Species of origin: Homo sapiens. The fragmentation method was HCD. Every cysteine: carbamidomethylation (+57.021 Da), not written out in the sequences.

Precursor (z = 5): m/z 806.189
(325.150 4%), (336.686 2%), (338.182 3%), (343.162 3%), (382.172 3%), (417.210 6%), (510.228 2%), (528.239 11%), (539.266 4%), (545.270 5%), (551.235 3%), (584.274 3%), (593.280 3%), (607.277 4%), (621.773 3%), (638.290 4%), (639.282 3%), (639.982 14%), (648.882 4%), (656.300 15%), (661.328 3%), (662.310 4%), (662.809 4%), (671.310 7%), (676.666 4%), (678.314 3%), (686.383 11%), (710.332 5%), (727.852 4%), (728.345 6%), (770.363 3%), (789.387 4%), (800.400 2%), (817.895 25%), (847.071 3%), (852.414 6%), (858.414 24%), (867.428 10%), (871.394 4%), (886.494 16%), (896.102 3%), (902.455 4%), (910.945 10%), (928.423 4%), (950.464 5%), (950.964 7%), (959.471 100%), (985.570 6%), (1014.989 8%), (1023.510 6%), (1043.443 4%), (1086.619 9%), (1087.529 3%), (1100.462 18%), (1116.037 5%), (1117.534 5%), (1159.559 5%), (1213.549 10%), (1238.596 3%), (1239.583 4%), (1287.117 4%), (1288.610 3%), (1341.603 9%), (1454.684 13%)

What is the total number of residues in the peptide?
37 residues in total.

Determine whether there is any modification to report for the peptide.
Yes. Present: deamidation on N10.

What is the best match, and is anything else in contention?
VTHPGYDTGN[Deamidated]GIQLPGTSGQQPSVGQQMIFEEHGFRR
How sure: confident, 99%

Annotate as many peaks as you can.
y5++ (336.686), b3+ (338.182), internal GN[Deamidated]GI (343.162), internal PGTSGQ (528.239), y8++ (539.266), b12++ (607.277), y16+++ (639.982), y10++ (661.328), b13-H2O++ (662.310), b13-H2O++ isotope (662.809), b13++ (671.310), b14++ (727.852), y12++ (789.387), y13++ (817.895), y23+++ (858.414), y14++ (867.428), b8+ (871.394), y24+++ (896.102), y15++ (910.945), b9+ (928.423), y16-H2O++ (950.464), y16-NH3++ (950.964), y16++ (959.471), y17-NH3++ (1014.989), y17++ (1023.510), b10+ (1043.443), y18++ (1087.529), b11+ (1100.462), y19++ (1116.037), y20++ (1159.559), b12+ (1213.549), y22++ (1238.596), y23++ (1287.117), b13+ (1341.603), b14+ (1454.684)

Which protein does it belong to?
Fibronectin (FN1, P02751), residues 2114 to 2150.